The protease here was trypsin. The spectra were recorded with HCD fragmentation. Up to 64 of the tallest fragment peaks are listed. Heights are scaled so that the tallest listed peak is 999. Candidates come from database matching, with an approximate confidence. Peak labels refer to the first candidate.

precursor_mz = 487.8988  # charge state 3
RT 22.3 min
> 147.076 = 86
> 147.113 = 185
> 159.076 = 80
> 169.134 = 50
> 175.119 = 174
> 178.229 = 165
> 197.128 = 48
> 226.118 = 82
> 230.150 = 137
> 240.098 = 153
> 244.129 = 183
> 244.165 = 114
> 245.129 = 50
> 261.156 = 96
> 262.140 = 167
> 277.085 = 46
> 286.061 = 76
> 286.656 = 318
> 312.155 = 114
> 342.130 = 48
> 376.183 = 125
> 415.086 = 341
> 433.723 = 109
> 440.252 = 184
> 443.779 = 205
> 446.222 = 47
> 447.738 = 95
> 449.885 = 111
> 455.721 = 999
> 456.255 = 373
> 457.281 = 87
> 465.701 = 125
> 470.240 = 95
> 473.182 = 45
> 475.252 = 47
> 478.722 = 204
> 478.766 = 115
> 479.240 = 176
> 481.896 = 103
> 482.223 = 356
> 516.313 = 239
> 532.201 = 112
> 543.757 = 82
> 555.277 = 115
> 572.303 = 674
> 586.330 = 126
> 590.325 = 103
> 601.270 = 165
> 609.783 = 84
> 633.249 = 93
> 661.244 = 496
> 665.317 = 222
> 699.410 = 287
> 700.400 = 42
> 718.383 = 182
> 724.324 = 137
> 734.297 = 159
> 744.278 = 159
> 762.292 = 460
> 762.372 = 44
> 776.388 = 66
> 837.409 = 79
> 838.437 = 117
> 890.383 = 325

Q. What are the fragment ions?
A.
261.156 → y2
376.183 → y3
475.252 → y4
572.303 → y5
286.656 → y5++
700.400 → y6
532.201 → b4
661.244 → b5
762.292 → b6
890.383 → b7
543.757 → b9++
601.270 → b10++
665.317 → b11++
244.129 → y2-NH3
555.277 → y5-NH3
744.278 → b6-H2O
633.249 → a5
734.297 → a6
481.896 → precursor-H2O+++
482.223 → precursor-NH3+++
312.155 → int. PVD
440.252 → int. KPVD

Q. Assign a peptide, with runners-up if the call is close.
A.
#1 RPC[Methylthio]EETKPVDKN [almost certain, 99%]

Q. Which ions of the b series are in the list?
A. b4, b5, b6, b7, b9, b10 and b11.